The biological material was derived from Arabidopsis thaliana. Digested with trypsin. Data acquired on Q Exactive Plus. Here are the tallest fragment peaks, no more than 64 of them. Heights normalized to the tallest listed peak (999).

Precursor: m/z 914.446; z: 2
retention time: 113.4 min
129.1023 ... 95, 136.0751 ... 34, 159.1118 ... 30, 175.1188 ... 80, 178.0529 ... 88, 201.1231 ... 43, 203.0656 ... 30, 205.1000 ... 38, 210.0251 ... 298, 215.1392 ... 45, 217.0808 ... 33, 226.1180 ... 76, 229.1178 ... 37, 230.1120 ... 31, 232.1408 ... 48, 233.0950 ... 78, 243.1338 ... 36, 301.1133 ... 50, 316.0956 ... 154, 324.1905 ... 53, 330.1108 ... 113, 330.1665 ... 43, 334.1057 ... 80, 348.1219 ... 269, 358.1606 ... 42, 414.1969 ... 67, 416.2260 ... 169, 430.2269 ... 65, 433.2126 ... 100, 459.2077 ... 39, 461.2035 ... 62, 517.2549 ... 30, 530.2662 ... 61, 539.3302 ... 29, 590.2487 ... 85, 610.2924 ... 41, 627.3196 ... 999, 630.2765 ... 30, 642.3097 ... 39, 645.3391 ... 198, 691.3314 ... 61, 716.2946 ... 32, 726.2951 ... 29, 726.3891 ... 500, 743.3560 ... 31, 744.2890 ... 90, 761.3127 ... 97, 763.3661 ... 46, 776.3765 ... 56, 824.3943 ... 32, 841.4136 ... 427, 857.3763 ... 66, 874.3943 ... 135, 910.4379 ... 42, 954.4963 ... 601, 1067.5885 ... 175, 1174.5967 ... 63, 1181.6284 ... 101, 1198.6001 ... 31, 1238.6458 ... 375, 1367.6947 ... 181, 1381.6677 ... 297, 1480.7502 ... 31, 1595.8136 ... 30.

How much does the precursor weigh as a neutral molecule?
1826.877 Da, where the mass equals 2 times (m/z − 1.00728).

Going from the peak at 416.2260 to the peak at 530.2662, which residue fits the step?
Peak-to-peak difference 114.0402; matches asparagine (N), residue mass 114.0429.

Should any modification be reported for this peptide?
Negative.

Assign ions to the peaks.
y1 175.12; y2 232.14; y4 416.23; y5 530.27; y6 627.32; y7 726.39; y8 841.41; y9 954.50; y10 1067.59; y11 1181.63; y12 1238.65; y13 1367.69; y15 1595.81; b2 233.10; b3 348.12; b4 461.20; b5 590.25; b7 761.31; b8 874.39; y6-NH3 610.29; y8-NH3 824.39; b3-H2O 330.11; b7-NH3 744.29; b8-NH3 857.38; a2 205.10; a4 433.21; internal DL-CO 201.12; internal LE-CO 215.14; internal TD 217.08; internal DL 229.12; internal LE 243.13; internal EGN 301.11; internal TDL 330.17; internal DLE 358.16; internal LEGN 414.20; internal TDLE 459.21

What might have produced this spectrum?
MTDLEGNIIDVPNPSGR (prob. 99%)

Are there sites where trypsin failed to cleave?
The peptide contains none.

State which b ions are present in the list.
b2, b3, b4, b5, b7 and b8.

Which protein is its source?
(thale cress) hypothetical protein (At3g18790, A0A384KQ28), residues 107 to 123 (shared; other genes: 1).